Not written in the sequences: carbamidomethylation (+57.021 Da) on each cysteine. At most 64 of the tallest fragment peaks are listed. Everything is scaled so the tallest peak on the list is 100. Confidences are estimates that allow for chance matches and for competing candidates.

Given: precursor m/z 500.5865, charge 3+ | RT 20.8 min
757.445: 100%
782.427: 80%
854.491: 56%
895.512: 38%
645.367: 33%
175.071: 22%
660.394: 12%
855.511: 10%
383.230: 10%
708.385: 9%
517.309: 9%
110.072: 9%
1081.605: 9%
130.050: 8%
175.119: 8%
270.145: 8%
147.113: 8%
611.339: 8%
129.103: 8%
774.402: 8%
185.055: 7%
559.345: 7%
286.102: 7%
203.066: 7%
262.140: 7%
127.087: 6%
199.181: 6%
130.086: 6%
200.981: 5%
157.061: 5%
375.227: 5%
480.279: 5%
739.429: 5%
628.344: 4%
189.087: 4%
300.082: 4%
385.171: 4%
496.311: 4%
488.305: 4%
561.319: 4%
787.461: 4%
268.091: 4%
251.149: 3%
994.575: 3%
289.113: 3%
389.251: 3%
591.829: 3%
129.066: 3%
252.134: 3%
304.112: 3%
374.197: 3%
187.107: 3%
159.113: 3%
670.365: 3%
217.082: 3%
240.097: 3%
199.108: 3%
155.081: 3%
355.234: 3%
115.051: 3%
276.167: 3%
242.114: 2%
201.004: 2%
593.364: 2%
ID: DSDTSVIHQQLTR [high]
Modifications: none
Elemental formula: C61H102N20O24
Precursor error: +0.1 ppm
Share of listed intensity explained: 40%
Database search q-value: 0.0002
Organism: Apis mellifera
Measured neutral mass: 1498.738 Da
Residues the ladder does not order: D1-S2
Fragment assignments: Imm-H at 110.072, a2+ at 175.071, y1+ at 175.119, b2-H2O+ at 185.055, b2+ at 203.066, y2+ at 276.167, internal SDT-H2O at 286.102, b3-H2O+ at 300.082, internal SDT at 304.112, y3+ at 389.251, y4+ at 517.309, y10++ at 591.829, y5-NH3+ at 628.344, y5+ at 645.367, y6+ at 782.427, y7+ at 895.512, y8+ at 994.575, y9+ at 1081.605
Probable co-eluting peptide: SGPPTALLDK, charge 2, m/z 499.78; its peaks: y1+ at 147.113, b3+ at 242.114, y2+ at 262.140, y4+ at 488.305, y5+ at 559.345, y6+ at 660.394, y7+ at 757.445

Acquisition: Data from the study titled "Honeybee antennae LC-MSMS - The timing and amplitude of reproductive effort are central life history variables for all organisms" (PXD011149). This one is from Apis mellifera. The sample was digested using trypsin. The mass spectrometer was Q Exactive.